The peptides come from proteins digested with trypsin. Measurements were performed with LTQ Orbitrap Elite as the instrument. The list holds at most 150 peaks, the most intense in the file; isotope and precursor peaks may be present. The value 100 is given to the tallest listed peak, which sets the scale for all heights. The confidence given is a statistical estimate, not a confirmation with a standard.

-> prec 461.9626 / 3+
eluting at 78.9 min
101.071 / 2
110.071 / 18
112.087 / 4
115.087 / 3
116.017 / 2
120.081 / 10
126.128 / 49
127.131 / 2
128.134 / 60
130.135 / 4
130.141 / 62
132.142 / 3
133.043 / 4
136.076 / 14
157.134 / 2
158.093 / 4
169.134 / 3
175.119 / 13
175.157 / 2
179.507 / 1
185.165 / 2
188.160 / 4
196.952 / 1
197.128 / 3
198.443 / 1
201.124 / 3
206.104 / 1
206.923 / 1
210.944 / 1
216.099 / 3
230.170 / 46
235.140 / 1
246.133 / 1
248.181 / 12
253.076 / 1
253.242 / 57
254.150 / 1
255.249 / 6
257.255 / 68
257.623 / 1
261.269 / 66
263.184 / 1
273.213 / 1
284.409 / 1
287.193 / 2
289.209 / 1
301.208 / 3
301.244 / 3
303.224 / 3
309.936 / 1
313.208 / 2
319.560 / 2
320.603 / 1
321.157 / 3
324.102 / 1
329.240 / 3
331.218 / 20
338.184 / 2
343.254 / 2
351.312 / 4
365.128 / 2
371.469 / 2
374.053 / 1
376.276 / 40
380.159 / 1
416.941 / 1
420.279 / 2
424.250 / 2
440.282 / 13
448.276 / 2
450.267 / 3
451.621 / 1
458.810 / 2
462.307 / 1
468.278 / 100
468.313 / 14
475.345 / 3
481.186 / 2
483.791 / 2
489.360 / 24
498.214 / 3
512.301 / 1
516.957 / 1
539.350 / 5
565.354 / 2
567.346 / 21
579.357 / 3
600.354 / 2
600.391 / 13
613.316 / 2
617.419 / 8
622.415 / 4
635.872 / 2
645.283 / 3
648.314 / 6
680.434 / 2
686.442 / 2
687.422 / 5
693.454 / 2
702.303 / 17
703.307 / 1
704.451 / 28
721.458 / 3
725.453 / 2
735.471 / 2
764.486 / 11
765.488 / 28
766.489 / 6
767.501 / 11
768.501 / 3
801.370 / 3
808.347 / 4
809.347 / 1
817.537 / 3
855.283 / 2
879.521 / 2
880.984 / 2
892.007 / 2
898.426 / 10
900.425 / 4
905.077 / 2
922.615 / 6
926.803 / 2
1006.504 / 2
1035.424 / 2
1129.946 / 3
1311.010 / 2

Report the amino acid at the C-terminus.
Lysine [K].

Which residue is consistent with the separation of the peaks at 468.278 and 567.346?
The match is valine (V): gap 99.068, residue mass 99.068.

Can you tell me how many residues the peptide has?
Residues: 8.

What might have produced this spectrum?
1. [TMT6plex]-THVLSQLK[TMT6plex] (0.99)

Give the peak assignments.
* 101.071 = imm(Q)
* 110.071 = imm(H)
* 126.128 = reporter
* 127.131 = reporter
* 128.134 = reporter
* 130.135 = reporter
* 130.141 = reporter
* 230.170 = intact tag
* 303.224 = a_1
* 331.218 = b_1
* 376.276 = y_1
* 440.282 = a_2
* 450.267 = b_2-H2O
* 458.810 = y_6²⁺
* 468.278 = b_2
* 489.360 = y_2
* 539.350 = a_3
* 567.346 = b_3
* 600.391 = y_3-NH3
* 617.419 = y_3
* 680.434 = b_4
* 686.442 = y_4-H2O
* 687.422 = y_4-NH3
* 704.451 = y_4
* 817.537 = y_5
Probably co-isolated: [TMT6plex]-VRPVGFC[Carbamidomethyl]YR/3 at m/z 461.59, with y_1 175.119, y_2 338.184, y_3 498.214, y_4 645.283, y_5 702.303, y_6 801.370, y_7 898.426